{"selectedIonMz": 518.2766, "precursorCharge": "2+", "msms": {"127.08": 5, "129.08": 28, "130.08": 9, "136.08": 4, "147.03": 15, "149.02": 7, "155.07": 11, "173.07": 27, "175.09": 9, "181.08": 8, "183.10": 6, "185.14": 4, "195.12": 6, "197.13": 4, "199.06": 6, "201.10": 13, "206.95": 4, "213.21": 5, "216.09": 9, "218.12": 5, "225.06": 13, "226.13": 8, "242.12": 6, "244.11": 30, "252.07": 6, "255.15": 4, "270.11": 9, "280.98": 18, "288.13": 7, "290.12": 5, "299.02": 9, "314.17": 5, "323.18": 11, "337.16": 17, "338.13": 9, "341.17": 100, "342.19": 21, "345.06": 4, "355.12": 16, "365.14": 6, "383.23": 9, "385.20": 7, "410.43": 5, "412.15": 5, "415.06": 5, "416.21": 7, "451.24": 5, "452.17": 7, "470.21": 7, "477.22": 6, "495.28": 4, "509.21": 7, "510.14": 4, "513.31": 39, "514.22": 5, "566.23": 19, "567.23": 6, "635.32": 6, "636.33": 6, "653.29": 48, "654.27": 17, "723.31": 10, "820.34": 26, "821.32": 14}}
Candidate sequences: {"[-17.0265]-QASISGPAPPK": 0.99}
Modified residues: ammonia loss on the N-terminus
Calculated monoisotopic mass: 1034.5397 Da
Matched intensity: 49%
Backbone bonds with an ion: 8 of 10
From protein: Synapsin-1 (Syn1, P09951)
Organism: Rattus norvegicus
Precursor neutral mass: 1034.539 Da
Order taken from the database: Q1-A2, G6-P7
Assigned peaks:
| m/z | ion |
|---|---|
| 129.08 | y1-18 |
| 147.03 | y1 |
| 155.07 | a2 |
| 183.10 | b2 |
| 242.12 | a3 |
| 244.11 | y2 |
| 252.07 | b3-18 |
| 270.11 | b3 |
| 323.18 | y3-18 |
| 341.17 | y3 |
| 355.12 | a4 |
| 365.14 | b4-18 |
| 383.23 | b4 |
| 412.15 | y4 |
| 452.17 | b5-18 |
| 470.21 | b5 |
| 566.23 | y6 |
| 567.23 | y6 isotope |
| 635.32 | y7-18 |
| 636.33 | y7-17 |
| 653.29 | y7 |
| 654.27 | y7 isotope |

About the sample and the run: The analysed material came from Rattus norvegicus. MS/MS acquired on Orbitrap Fusion Lumos. MS2 resolution: low (0.5 m/z tolerance).